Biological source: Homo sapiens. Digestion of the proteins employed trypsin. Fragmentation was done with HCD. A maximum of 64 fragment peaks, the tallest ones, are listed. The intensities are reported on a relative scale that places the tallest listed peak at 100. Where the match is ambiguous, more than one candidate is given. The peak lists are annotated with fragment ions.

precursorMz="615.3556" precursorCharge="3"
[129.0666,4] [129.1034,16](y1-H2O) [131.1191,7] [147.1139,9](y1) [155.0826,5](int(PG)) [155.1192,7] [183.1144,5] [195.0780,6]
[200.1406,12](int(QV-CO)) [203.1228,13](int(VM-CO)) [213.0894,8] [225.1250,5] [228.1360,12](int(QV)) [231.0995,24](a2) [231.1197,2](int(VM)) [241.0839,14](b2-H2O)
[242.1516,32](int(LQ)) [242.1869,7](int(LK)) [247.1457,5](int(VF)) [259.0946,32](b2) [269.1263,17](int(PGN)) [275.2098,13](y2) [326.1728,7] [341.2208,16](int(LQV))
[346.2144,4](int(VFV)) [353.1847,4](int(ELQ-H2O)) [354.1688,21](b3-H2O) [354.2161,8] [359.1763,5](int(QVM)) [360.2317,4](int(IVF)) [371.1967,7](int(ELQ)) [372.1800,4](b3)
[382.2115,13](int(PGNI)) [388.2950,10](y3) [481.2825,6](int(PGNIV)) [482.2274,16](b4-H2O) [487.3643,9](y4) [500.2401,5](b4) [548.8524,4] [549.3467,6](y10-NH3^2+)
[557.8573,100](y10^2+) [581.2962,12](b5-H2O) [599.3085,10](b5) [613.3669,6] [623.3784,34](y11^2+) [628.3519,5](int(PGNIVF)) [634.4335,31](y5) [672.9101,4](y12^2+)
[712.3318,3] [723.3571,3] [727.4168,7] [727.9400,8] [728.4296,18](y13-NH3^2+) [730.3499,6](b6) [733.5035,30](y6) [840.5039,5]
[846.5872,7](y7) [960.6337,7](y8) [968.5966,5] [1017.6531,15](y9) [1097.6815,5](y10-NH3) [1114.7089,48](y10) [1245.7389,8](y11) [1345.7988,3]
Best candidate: EELQVMPGNIVFVLKK [99%]
Molecular formula: C85H142N20O23S; Calculated monoisotopic mass: 1843.0277 Da; Precursor error: +9.3 ppm; Protein: Neutrophil cytosol factor 2 (NCF2, P19878); Position in protein: 257-272; Order not fixed by the main ion series: none